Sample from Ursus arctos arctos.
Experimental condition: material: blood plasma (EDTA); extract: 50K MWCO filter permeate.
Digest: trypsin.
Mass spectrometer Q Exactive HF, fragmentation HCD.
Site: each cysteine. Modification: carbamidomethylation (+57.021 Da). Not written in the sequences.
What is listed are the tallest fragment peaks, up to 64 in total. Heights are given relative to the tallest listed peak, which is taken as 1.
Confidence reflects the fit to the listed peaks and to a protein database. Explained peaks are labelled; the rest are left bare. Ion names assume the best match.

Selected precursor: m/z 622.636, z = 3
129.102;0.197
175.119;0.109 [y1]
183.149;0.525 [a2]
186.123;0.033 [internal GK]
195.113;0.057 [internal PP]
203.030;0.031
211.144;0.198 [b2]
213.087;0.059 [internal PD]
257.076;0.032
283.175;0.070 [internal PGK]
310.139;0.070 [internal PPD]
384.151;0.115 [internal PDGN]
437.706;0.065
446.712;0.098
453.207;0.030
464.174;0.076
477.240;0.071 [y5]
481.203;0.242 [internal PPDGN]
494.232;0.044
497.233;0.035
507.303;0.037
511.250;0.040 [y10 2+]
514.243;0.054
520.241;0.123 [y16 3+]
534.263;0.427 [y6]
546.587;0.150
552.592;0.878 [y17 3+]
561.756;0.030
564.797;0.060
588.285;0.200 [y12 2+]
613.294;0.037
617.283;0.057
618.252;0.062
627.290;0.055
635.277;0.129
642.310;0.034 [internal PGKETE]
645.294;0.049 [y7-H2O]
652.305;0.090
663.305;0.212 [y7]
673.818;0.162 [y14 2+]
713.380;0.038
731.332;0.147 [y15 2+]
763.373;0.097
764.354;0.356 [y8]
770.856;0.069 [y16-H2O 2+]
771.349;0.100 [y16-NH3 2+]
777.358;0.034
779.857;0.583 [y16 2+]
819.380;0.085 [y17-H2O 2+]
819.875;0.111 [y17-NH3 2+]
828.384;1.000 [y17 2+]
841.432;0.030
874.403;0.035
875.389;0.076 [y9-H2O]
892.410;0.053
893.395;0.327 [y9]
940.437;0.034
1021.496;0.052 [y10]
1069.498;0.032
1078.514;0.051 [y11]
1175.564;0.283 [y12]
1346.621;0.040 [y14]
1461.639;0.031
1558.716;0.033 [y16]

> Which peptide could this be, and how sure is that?
PLPPDGNPGKETEGGSGTR
ID confidence: 99%